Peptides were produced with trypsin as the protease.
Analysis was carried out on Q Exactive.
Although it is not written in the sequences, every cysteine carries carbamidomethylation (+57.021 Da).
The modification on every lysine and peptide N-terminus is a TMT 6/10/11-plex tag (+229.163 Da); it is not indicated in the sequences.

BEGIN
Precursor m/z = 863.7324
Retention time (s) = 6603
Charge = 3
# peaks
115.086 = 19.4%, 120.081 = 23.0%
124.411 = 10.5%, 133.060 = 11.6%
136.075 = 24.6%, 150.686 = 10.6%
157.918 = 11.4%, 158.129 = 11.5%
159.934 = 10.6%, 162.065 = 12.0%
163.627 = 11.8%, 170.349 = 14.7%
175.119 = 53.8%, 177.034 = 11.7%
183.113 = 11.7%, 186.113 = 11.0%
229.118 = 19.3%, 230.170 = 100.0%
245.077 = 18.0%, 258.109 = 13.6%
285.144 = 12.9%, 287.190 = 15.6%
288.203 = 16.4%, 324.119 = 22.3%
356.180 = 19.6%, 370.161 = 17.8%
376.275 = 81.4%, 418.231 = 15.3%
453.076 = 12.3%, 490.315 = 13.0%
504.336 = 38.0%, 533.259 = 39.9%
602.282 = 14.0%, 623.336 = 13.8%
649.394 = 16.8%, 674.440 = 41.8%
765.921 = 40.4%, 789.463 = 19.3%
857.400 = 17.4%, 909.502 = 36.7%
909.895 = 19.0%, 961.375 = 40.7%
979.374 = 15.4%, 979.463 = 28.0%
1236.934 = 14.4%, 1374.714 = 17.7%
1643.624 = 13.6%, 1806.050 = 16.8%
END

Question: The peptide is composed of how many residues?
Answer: 18 amino acid residues.

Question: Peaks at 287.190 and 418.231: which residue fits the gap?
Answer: Peak-to-peak difference 131.041; matches methionine (M), residue mass 131.040.

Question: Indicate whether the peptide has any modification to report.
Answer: Yes. Reportable: phosphorylation on S4.

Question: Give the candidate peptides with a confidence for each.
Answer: GMDS(+79.97)EDDLRDEVEDAVQK, probability 0.99

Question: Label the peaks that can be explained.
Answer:
mz,ion
376.28,y1
504.34,y2
674.44,y4
789.46,y5
765.92,y11^2
287.19,b1
418.23,b2
533.26,b3
602.28,b4-H3PO4
961.38,b7-H3PO4
230.17,whole tag

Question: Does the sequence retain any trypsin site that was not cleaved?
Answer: 1, namely after R9.

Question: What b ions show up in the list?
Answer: b1, b2 and b3.

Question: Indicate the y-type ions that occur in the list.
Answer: y1, y2, y4, y5 and y11.